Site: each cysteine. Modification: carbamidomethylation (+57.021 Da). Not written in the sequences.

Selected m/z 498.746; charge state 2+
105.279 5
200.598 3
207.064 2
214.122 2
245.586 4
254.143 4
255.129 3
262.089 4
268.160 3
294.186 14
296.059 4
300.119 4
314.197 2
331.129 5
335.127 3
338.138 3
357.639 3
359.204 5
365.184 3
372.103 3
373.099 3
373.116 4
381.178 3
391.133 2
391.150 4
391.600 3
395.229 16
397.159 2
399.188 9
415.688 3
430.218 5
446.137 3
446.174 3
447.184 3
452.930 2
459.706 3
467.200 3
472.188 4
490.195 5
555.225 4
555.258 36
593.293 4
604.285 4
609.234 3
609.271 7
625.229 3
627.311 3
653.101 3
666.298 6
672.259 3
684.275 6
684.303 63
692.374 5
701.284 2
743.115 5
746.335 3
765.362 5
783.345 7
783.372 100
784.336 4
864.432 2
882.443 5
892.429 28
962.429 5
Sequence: NVVECTFK
Confidence: secure
PTMs: only the fixed ones | Elemental formula: C43H69N11O14S | Calculated mass: 995.4746 Da | Share of listed intensity explained: 53% | Cleavages seen: 6 of 7 | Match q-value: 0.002 | Protein's organism: Plasmodium berghei | Cleavage: one end was not made by the enzyme
Fragment assignments:
y2: 294.186
y3: 395.229
y4: 555.258
y5: 684.303
y6: 783.372
y7: 882.443
b2: 214.122
y5-H2O: 666.298
y6-H2O: 765.362
y7-H2O: 864.432
internal VECT: 490.195

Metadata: Protease for the digest: trypsin. The mass spectrometer was timsTOF Pro.